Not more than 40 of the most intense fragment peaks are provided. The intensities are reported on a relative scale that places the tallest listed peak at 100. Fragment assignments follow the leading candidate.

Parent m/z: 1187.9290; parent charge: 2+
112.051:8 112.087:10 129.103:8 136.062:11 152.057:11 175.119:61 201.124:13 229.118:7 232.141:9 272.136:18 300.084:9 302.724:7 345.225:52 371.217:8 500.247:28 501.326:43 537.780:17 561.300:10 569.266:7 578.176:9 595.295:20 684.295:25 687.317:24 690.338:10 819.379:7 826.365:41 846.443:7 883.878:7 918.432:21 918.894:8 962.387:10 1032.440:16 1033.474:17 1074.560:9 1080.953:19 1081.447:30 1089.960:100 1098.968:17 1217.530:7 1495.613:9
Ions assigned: 175.119 = y1 +R | 232.141 = y2 +G | 345.225 = y3 +I | 561.300 = y5 +TD | 690.338 = y6 +E | 819.379 = y7 +E | 1033.474 = y9 +DV | 272.136 = b2 +RD | 500.247 = b4 +LD | 1217.530 = y11-H3PO4 | 1495.613 = y13-H3PO4 | 569.266 = b5-H3PO4 | 684.295 = b6-H3PO4 | 962.387 = b8-H3PO4 | 112.087 = imm R-NH3
Suggested sequence: RDLDS(+79.97)DYDS(+79.97)DDVEETDIGR
Confidence: very high
Calculated monoisotopic mass: 2373.8523 Da
Error: -3.7 ppm
Bonds covered: 9 of 18
Organism: Neurospora crassa
Observed mass: 2373.843 Da
Residues the ladder does not order: R1-D2, L3-D4, S5-D10, D11-V12, T15-D16

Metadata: Species: Neurospora crassa. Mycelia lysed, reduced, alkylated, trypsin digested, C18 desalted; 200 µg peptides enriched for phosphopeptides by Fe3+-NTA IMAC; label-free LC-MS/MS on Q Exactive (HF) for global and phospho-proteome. The peptides come from proteins digested with trypsin.